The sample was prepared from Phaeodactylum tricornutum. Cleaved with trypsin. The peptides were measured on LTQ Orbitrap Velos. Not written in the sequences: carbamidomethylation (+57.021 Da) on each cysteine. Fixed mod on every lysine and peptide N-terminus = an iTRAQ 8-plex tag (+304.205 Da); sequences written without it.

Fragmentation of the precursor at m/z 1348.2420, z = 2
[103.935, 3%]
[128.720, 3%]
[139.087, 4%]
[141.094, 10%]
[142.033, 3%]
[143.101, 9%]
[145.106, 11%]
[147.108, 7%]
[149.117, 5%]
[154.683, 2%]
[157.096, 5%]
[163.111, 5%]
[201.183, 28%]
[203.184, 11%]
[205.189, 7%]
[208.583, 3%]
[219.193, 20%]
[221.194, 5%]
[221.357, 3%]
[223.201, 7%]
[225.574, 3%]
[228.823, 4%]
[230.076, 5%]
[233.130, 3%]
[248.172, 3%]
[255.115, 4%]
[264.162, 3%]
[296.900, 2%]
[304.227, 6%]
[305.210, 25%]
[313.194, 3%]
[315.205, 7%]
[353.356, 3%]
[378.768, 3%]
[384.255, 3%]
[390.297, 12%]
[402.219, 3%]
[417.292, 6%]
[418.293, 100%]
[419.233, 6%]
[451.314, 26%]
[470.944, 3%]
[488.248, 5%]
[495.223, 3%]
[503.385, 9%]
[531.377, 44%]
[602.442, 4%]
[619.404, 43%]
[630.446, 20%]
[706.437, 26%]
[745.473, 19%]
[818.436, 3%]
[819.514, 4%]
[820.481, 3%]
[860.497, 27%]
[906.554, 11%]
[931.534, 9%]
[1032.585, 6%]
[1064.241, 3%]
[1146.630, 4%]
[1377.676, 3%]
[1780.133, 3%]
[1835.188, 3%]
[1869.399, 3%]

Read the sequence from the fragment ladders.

The precursor is at m/z 1348.2420, its charge is 2+, and its neutral mass is 2694.469 Da.

y series (read from the C-terminus; start 19.018, water plus a proton):
y1 451.314: +432.296 = K(+304.21)
y3 619.404: +168.090 = perhaps A + P (order unknown)
y4 706.437: +87.033 = S
y5 819.514: +113.077 = L/I
y6 906.554: +87.040 = S
Spacing between the final y ion and MH+: 1788.92 = a gap that this step does not resolve

b series from the N-terminal end, starting value H+ (1.007):
b1 418.293: +417.286 = L/I with the terminal +304.21
b2 531.377: +113.084 = L/I
b3 630.446: +99.069 = V
b4 745.473: +115.027 = D
b5 860.497: +115.024 = D
b6 931.534: +71.037 = A
b7 1032.585: +101.051 = T
b8 1146.630: +114.045 = N

Given the precursor mass, the b ion at 1146.630 and the y ion at 906.554 break bonds that are 643.30 apart: a gap that this step does not resolve

What the steps support is LLVDDATN[643.30]SLS[168.090]K; they leave the rest open. Mass does not tell L from I, so L stands for either.

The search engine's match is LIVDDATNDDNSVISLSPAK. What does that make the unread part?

Gap 643.30 -> DDNSVI (643.281)
Gap 168.090 -> PA (168.090)
Peptide mass: 2694.454 Da (calculated).

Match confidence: 99%
Fragment assignments: {"ND internal": 230.076, "whole tag": 305.210, "a(1)": 390.297, "b(1)": 418.293, "y(1)": 451.314, "a(2)": 503.385, "b(2)": 531.377, "a(3)": 602.442, "y(3)": 619.404, "b(3)": 630.446, "y(4)": 706.437, "b(4)": 745.473, "y(5)": 819.514, "b(5)": 860.497, "y(6)": 906.554, "b(6)": 931.534, "b(7)": 1032.585, "b(8)": 1146.630}